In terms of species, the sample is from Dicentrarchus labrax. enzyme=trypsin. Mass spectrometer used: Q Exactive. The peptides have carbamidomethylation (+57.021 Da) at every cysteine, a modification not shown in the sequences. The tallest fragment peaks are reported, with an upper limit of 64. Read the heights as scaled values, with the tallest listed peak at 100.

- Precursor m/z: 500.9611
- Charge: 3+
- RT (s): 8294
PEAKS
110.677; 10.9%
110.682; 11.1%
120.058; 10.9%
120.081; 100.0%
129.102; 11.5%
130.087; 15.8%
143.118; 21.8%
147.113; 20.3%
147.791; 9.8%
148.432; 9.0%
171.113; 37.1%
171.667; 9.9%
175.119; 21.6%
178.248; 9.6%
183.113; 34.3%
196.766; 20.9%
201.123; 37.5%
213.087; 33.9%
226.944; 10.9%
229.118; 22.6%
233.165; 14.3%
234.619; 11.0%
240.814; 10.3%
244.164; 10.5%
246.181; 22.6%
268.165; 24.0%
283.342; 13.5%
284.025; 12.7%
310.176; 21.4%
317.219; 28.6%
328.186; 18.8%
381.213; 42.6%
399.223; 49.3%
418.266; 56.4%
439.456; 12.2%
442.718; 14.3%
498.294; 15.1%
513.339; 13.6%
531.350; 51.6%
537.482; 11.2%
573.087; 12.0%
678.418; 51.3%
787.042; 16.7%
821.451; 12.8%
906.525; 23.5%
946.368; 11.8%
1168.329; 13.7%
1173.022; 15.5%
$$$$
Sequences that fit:
#1 EVVAVPDLFLTAVK (almost certain, 99%)
Molecular formula: C71H117N15O20
Calculated mass: 1499.8599 Da
Mass error: +1.0 ppm
Explained intensity: 67%
Bonds covered: 11 of 13
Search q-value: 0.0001
Protein match: Presequence protease, mitochondrial (pitrm1, A0A8C4IBN6)
Protein positions: 51-64
Measured neutral mass: 1499.861 Da
Peak labels: y1 at 147.11, y2 at 246.18, y3 at 317.22, y4 at 418.27, y5 at 531.35, y6 at 678.42, y8 at 906.53, b2 at 229.12, b3 at 328.19, b4 at 399.22, b5 at 498.29, y1-18 at 129.10, y1-17 at 130.09, y5-18 at 513.34, b3-18 at 310.18, b4-18 at 381.21, a2 at 201.12, int. VA-28 at 143.12, int. VA at 171.11, int. PD at 213.09, int. AVP at 268.17, imm F at 120.08